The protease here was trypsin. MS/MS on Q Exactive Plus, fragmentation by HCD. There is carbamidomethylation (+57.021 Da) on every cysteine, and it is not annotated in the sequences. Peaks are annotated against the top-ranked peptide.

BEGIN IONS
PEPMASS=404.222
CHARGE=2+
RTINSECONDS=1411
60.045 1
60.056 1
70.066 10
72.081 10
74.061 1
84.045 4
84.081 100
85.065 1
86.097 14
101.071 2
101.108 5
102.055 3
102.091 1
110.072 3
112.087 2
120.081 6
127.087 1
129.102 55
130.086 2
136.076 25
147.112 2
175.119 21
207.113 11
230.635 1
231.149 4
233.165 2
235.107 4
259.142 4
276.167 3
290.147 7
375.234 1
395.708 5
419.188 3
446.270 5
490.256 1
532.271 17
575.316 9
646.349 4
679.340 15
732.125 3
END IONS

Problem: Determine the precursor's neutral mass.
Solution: 806.429 Da, obtained as 2 × (m/z − 1.00728).

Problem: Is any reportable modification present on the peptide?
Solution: No modifications to list.

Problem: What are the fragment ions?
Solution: 147.112 -> y1 +K, 532.271 -> y5, 679.340 -> y6 +F, 276.167 -> b2 +KF, 129.102 -> y1-H2O, 130.086 -> y1-NH3, 259.142 -> b2-NH3, 101.108 -> a1, 395.708 -> precursor-NH3++, 60.045 -> imm. S, 70.066 -> imm. P, 84.081 -> imm. K-NH3, 120.081 -> imm. F

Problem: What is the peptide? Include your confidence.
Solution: {"KFNSPSK": "fairly confident, 90%"}

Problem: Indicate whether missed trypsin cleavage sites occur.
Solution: 1 missed, following K1.

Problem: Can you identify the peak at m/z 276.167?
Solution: m/z 276.167 = b2; the first 2 residues (KF), charge 1+.